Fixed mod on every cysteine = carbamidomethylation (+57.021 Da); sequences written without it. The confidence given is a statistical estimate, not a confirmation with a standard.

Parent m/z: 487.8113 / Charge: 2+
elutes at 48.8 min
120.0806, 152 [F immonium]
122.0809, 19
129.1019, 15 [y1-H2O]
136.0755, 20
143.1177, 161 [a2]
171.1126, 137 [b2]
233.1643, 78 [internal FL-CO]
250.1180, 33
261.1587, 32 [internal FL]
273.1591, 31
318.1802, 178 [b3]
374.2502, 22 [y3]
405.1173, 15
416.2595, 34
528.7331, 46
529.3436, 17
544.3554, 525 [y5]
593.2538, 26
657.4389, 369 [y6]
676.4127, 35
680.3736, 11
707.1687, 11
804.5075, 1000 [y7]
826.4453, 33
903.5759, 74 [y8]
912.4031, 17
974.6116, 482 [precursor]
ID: AVFLGLARK
Estimated confidence: 99%
Error: +0.8 ppm | Share of listed intensity explained: 90% | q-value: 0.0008 | Protein match: Farnesyl pyrophosphate synthase (FDPS, P14324) | Protein positions: 405-413 | Taxon: Homo sapiens | Observed mass: 973.608 Da | Order not fixed by the main ion series: G5-L6, A7-K9

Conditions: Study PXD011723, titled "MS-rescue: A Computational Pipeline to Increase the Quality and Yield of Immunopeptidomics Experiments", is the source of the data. Sampled organism(s): Homo sapiens. Sample details: strain: Jurkat; material: cells; health: T-cell acute lymphoblastic leukemia; treatment: lysis with sodium deoxycholate; dose: 0.25% (w/v); extract: HLA class I immunoprecipitation (W6/32); fraction: pooled odd fractions. Was there a digestion step? No, the peptides were measured without protease treatment. The peptides were measured on Orbitrap Fusion Lumos.